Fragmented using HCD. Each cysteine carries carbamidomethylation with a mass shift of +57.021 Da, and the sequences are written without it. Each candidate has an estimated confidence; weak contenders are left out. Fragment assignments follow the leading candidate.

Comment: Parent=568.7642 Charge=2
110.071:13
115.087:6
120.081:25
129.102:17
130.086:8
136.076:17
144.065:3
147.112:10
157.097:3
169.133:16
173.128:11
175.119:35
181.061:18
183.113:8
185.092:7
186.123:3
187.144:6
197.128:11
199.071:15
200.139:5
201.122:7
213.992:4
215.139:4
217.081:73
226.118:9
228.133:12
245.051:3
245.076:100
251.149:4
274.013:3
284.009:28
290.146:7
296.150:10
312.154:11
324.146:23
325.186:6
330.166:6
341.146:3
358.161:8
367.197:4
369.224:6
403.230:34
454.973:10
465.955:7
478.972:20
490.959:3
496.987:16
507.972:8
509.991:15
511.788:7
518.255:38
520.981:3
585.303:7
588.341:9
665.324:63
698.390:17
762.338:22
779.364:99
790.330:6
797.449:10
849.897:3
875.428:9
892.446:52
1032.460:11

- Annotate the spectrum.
  175.119 y1 +R, 290.146 y2 +D, 403.230 y3 +L, 518.255 y4 +D, 665.324 y5 +F, 779.364 y6 +N, 892.446 y7 +L, 245.076 b2 +DE, 358.161 b3 +L, 762.338 y6-NH3, 875.428 y7-NH3, 217.081 a2, 330.166 a3, 200.139 LN-CO internal, 228.133 LN internal, 120.081 imm F

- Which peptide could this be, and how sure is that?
  #1 DELNFDLDR (prob. 99%)